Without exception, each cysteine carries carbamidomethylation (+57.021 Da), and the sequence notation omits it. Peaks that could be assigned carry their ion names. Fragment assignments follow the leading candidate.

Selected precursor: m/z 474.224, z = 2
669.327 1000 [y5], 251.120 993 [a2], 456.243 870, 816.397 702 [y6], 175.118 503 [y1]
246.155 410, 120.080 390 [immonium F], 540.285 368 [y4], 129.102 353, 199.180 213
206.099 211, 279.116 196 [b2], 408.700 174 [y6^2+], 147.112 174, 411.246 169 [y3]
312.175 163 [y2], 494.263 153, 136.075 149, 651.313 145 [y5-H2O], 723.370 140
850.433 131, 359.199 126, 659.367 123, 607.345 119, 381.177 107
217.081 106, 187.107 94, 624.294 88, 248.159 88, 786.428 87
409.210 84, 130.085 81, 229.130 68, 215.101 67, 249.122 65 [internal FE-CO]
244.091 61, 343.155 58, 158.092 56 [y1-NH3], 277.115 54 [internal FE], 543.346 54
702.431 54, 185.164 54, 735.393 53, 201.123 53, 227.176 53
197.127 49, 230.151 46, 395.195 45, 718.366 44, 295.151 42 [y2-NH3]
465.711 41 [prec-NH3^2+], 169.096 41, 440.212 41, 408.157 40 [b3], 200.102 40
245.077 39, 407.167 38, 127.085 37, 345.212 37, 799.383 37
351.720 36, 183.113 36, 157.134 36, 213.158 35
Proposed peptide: MFEEVHR
Confidence in the match: 99%
Alternatives: none close
Theoretical neutral mass: 946.4331 Da
Explained intensity: 50%
Cleavages seen: 6 of 6
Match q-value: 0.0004
Protein's organism: Caenorhabditis elegans

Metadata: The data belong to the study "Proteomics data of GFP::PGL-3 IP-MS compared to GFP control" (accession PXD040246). The sample was prepared from Caenorhabditis elegans. The sample: material: embryos; treatment: heat stress (26 °C); extract: GFP-Trap immunoprecipitation. The enzyme used for digestion was trypsin. The instrument in this experiment was Orbitrap Exploris 480; ions were fragmented by HCD.